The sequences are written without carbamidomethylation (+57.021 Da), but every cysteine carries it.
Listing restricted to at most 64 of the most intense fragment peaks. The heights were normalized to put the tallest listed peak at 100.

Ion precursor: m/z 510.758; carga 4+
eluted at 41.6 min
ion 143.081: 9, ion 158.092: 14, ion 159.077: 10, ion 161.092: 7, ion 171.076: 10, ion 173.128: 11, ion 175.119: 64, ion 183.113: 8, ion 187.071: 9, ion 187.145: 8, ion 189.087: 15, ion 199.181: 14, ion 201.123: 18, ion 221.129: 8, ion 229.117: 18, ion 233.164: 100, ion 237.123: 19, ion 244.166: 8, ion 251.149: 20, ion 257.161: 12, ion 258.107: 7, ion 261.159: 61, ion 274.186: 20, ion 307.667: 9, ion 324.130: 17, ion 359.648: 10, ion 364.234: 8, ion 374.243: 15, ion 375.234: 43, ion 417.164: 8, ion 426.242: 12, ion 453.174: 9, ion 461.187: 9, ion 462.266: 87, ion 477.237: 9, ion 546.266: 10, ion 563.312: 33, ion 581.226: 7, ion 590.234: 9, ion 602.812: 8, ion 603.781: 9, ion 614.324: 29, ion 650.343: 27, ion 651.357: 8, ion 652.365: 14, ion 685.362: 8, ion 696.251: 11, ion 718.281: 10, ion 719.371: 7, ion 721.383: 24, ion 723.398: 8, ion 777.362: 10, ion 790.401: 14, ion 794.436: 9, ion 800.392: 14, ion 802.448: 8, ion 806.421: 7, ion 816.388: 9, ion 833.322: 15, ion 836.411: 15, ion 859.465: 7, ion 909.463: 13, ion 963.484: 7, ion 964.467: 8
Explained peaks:
a2: 233.164
y4: 462.266
y1: 175.119
b2: 261.159
y3: 375.234
y5: 563.312
y6: 650.343
y7: 721.383
y2: 274.186
int(LH): 251.149
int(TV): 201.123
int(HAD): 324.130
b3: 374.243
int(ST): 189.087
y8: 836.411
y1-17: 158.092
y2-17: 257.161
int(TV-28): 173.128
int(ST-18): 171.076
int(AS): 159.077
int(HADH): 461.187
int(ADHE): 453.174
int(AD): 187.071
y9: 964.467
int(TV-18): 183.113
int(ILH): 364.234
b10(2+): 602.812
int(EQ): 258.107
int(ST-28): 161.092
Possible sequences:
* IFILHADHEQN[Deamidated]ASTSTVR | 98%
PTMs: deamidation on N11
Elemental formula: C88H138N26O30
Intensity explained: 65%
Bonds covered: 11 of 17
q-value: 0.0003
Residues the ladder does not order: I1-F2, L4-E9

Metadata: The proteins had been digested by trypsin. Instrument = Q Exactive; fragmentation = HCD.